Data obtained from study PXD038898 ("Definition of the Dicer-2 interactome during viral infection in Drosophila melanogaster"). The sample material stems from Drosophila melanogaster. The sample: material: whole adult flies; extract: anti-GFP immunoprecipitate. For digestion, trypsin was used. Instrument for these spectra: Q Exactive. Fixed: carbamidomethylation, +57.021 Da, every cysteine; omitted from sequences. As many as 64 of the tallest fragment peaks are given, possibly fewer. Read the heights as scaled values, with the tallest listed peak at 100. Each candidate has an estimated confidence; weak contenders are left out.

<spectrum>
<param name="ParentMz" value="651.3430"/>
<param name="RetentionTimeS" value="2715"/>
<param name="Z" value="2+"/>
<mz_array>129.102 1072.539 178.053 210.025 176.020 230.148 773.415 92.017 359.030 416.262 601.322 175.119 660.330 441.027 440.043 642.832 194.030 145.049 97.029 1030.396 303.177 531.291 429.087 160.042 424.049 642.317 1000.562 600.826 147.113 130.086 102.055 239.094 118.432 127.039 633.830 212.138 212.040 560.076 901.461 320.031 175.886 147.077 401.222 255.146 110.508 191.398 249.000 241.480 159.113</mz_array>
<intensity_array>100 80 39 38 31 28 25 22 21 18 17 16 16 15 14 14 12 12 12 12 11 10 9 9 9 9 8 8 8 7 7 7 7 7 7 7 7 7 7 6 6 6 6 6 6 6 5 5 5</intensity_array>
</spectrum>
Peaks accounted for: {"y1+ +R": 175.119, "y2+ +Q": 303.177, "y3+ +I": 416.262, "y4+ +D": 531.291, "y5+ +E": 660.330, "y6+ +L": 773.415, "y7+ +Q": 901.461, "y9+ +GN": 1072.539, "y10++ +K": 600.826, "b2+ +TK": 230.148, "y5-H2O+": 642.317, "b2-H2O+": 212.138, "parent-NH3++": 642.832, "imm E": 102.055}
Proposed peptide: TKGNQLEDIQR
Confidence: secure
Elemental formula: C53H92N18O20 | Mass error: -1.6 ppm | Source protein: IP10012p (CG33109, Q4V3V6) | Neutral mass: 1300.671 Da | Order taken from the database: G3-N4